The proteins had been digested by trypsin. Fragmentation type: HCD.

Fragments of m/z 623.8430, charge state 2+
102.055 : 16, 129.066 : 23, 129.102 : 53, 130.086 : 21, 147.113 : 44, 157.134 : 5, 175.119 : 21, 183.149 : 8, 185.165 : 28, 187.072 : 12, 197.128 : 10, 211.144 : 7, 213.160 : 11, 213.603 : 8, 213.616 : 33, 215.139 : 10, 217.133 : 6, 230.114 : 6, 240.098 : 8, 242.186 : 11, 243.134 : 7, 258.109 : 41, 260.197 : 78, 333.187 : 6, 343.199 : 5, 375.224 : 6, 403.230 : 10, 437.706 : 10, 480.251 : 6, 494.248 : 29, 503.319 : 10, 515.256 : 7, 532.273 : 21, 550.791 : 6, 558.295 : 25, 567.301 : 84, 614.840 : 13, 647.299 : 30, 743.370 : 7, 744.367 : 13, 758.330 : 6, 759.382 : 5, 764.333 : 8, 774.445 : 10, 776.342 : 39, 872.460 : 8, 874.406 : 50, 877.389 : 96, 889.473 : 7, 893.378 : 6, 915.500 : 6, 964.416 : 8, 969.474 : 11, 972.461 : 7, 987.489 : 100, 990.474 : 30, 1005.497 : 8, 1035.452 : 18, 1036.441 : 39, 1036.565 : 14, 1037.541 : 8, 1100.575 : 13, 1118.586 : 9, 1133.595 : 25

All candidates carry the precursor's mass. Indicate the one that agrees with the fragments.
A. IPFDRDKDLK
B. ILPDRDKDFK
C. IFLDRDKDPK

Choice A, IPFDRDKDLK. The b and y ions that match come to 15 for A, 5 for B and 5 for C.

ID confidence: 0.99
Annotation:
mz,ion
129.10,y1-H2O
130.09,y1-NH3
147.11,y1
183.15,a2
211.14,b2
242.19,y2-H2O
260.20,y2
375.22,y3
494.25,b8^2+
503.32,y4
515.26,internal-DRDK
550.79,b9^2+
558.30,y9-H2O^2+
567.30,y9^2+
614.84,prec-H2O^2+
744.37,b6
759.38,internal-PFDRDK
774.45,y6
872.46,b7
889.47,y7
969.47,b8-H2O
987.49,b8
1100.58,b9
1133.60,y9